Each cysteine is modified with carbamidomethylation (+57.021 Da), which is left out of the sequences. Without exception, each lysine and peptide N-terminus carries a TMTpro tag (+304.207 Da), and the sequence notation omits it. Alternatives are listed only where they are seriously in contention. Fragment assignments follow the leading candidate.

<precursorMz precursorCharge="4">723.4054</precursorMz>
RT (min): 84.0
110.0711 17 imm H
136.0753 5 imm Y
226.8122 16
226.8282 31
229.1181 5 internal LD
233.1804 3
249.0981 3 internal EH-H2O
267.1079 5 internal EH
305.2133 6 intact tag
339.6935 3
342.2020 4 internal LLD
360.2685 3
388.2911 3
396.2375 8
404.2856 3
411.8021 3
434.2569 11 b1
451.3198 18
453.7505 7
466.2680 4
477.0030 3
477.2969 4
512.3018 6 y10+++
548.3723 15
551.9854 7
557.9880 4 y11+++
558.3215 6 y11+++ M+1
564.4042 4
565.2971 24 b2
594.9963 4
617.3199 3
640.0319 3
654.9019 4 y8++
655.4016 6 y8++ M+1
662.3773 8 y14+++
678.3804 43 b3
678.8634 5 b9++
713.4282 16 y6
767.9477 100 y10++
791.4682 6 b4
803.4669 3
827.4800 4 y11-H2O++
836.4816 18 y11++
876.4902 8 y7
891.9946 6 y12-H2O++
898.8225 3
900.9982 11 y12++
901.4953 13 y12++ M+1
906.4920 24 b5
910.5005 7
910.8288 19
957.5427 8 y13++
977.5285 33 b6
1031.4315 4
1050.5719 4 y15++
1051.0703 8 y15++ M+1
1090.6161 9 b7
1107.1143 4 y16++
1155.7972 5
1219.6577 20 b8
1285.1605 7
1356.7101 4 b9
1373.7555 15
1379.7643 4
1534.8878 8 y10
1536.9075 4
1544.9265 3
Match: EMLLDAIEHPEKYPNLTIR (near certain, 99%)
Modifications: only the fixed ones; Formula: C118[13C]14H214N28[15N]4O37S; Precursor error: +0.2 ppm; Explained intensity: 68%; Bond coverage: 12 of 18; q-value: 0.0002; Observed mass: 2889.592 Da; Residues the ladder does not order: P10-E11, P14-R19

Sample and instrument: The sample was digested using trypsin. These spectra were measured on Orbitrap Fusion Lumos.